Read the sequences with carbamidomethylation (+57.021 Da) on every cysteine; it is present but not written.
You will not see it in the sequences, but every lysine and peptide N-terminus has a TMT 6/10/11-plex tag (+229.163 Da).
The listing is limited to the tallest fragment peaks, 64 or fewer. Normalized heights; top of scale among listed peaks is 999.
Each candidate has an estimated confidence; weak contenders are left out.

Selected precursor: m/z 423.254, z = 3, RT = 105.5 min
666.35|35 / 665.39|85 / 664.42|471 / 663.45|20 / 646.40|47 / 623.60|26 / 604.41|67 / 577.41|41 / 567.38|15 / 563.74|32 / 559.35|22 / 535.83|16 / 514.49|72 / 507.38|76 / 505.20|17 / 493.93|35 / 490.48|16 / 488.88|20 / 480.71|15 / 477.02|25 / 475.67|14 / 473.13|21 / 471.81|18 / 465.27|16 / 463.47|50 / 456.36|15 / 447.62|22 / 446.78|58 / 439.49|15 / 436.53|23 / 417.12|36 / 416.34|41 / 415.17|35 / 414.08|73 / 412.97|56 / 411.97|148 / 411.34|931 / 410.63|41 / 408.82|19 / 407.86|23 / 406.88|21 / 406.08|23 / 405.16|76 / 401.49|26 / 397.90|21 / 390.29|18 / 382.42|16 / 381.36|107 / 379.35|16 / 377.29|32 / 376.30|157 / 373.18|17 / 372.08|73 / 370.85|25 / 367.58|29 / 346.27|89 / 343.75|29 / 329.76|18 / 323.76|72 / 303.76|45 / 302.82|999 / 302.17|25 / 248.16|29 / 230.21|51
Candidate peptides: {"FISSPMK": 0.99}
Modified residues: only the fixed ones
Elemental formula: C53[13C]8H100N10[15N]2O14S
Calculated monoisotopic mass: 1266.7412 Da
Matched intensity: 44%
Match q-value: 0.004
Source protein: Cation-independent mannose-6-phosphate receptor (IGF2R, P11717)
Residues: 551-557
Protein's organism: Homo sapiens
Measured neutral mass: 1266.740 Da
Ion assignments:
302.82	y3 2+
346.27	y4 2+
376.30	y1
381.36	b5 2+
507.38	y2
559.35	b3-H2O
577.41	b3
604.41	y3
664.42	b4
665.39	b4 isotope

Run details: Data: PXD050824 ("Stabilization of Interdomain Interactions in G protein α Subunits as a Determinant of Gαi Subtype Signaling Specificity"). The origin of the sample is Homo sapiens. On-bead tryptic digestion of proximity-labeled proteins, TMT 11-plex labeling, high-pH reversed-phase fractionation into eight fractions; nanoLC C18 50 cm, Orbitrap Fusion with multinotch SPS-MS3 quantitation. The peptides come from proteins digested with trypsin. Fragment spectra were generated by CID and measured on Orbitrap Fusion. The fragment scans are low resolution (about ±0.5 m/z).